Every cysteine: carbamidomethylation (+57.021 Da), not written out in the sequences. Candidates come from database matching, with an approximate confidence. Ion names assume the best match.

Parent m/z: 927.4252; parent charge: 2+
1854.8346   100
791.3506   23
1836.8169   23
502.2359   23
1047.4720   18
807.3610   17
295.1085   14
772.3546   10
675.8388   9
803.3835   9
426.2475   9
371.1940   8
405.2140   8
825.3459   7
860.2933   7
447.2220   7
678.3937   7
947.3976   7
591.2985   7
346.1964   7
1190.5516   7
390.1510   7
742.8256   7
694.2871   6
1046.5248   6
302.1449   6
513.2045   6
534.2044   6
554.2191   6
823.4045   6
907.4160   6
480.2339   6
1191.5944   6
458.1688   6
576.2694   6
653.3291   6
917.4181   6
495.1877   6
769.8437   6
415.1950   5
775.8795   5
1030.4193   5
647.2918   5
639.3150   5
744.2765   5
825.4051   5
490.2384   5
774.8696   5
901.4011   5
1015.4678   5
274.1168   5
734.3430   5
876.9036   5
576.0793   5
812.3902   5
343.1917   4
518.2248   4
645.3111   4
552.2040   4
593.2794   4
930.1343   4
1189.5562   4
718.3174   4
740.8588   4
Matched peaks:
447.2220 → y5
576.2694 → y6 +E
647.2918 → y7 +A
734.3430 → y8 +S
791.3506 → y9 +G
1047.4720 → y11 +QQ
1189.5562 → y13 +AA
371.1940 → b4
502.2359 → b5 +M
807.3610 → b8 +YAA
901.4011 → y10-H2O
718.3174 → b7-H2O
917.4181 → b9-H2O
Call: LGEAMYAAQQGSAEGGDAK
Match confidence: very strong, 99%
Alternatives: n/a
PTMs: none
Formula: C76H120N22O30S
Monoisotopic mass: 1852.8261 Da
Error: +5.2 ppm
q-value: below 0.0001
Taxon: Caulobacter vibrioides
Order not fixed by the main ion series: L1-A4, G15-K19

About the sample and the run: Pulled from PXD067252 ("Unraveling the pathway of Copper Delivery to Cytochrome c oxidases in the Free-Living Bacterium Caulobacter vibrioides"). The sample is from Caulobacter vibrioides NA1000. Conditions of this sample: strain: NA1000; material: whole cells. The digest was prepared with trypsin. For these measurements the instrument was timsTOF Pro.